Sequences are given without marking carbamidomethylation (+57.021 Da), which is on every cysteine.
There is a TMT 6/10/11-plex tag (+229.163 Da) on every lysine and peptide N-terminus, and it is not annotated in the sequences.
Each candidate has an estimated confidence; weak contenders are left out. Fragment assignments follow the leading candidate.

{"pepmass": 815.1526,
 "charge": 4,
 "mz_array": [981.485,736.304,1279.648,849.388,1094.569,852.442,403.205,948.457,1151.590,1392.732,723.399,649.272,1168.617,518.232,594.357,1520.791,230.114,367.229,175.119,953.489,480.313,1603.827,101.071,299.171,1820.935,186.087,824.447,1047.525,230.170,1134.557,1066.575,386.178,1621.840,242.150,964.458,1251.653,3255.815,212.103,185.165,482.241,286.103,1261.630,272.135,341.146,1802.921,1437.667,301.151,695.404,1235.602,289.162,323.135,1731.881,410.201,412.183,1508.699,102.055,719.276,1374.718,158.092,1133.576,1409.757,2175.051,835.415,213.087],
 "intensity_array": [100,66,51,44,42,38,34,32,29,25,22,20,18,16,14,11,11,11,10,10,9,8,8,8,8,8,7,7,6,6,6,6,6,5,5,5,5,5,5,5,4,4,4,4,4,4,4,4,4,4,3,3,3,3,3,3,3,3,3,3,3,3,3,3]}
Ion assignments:
101.07  imm Q
102.06  imm E
158.09  y1-17
175.12  y1
186.09  int(GQ)
212.10  int(QT-18)
230.11  int(QT)
230.17  intact tag
242.15  int(QL)
272.14  y2-17
289.16  y2
299.17  int(LGQ)
301.15  int(TQA)
367.23  b1
386.18  y3-17
403.21  y3
480.31  b2
482.24  b6-18^2
518.23  y4
594.36  b3
649.27  y5
695.40  a4
719.28  y6-17
723.40  b4
736.30  y6
824.45  a5
835.42  b5-17
849.39  y7
852.44  b5
948.46  y8
953.49  a6
964.46  b6-17
981.49  b6
1047.53  y9
1066.58  a7
1094.57  b7
1133.58  b8-18
1134.56  y10
1151.59  b8
1235.60  y11
1251.65  a9
1279.65  b9
1374.72  b10-18
1392.73  b10
1437.67  y13
1508.70  y14
1520.79  b11
1603.83  b12-18
1621.84  b12
1731.88  b13-18
1802.92  b14-18
1820.94  b14
Top candidate: HLNEEELGQLQTQASDTSVVLSMDNNR
Posterior probability: 99%
PTMs: only the fixed ones | Elemental formula: C131[13C]4H222N39[15N]O51S | Precursor mass error: -0.6 ppm | Backbone bonds with an ion: 25 of 26 | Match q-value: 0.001 | Protein match: Keratin, type II cytoskeletal 78 (KRT78, Q8N1N4) | Position in protein: 248-274 | Species: Homo sapiens

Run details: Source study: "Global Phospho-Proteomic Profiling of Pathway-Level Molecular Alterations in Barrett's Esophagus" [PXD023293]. In terms of species, the sample is from Homo sapiens. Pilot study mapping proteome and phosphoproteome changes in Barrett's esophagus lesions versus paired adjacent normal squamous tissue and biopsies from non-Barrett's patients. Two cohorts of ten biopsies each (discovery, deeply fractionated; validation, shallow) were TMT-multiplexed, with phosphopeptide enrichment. Sample details: material: esophageal biopsy; multiplexed: Barrett's esophagus, paired adjacent normal and non-Barrett's control biopsies. The proteins had been digested by trypsin. Note that the instrument was Q Exactive HF-X. Charge deconvolution was applied to those fragments whose charge was readable.